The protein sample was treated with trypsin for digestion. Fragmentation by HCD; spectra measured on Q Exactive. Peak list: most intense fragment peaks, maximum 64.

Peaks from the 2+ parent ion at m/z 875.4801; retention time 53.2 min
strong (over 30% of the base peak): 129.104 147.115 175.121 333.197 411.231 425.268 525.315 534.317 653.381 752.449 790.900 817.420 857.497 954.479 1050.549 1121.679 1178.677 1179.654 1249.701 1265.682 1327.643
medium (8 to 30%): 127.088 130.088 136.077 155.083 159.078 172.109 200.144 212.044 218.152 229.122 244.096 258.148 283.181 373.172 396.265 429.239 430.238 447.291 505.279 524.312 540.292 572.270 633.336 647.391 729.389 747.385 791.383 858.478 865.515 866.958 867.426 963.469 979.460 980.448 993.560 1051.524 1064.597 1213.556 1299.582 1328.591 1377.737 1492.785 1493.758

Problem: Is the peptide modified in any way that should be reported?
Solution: No, none.

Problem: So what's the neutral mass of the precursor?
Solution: The neutral mass is 1748.946 Da, from (m/z − 1.00728) × 2.

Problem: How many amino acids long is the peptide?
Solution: The peptide has 17 residues.

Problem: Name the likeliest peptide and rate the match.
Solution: SAVDQAGGAQIVIDHLR - almost certain

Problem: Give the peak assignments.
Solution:
mz,ion
159.078,b(2)
175.121,y(1)
258.148,b(3)
373.172,b(4)
425.268,y(3)
524.312,y(9)-NH3^2+
540.292,y(4)
572.270,b(6)
653.381,y(5)
752.449,y(6)
865.515,y(7)
866.958,p-NH3^2+
1178.677,y(11)
1249.701,y(12)
1377.737,y(13)
1492.785,y(14)

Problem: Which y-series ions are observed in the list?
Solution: y1, y3, y4, y5, y6, y7, y11, y12, y13 and y14.

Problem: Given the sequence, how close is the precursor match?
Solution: Computed m/z 875.4657, giving +16.4 ppm error.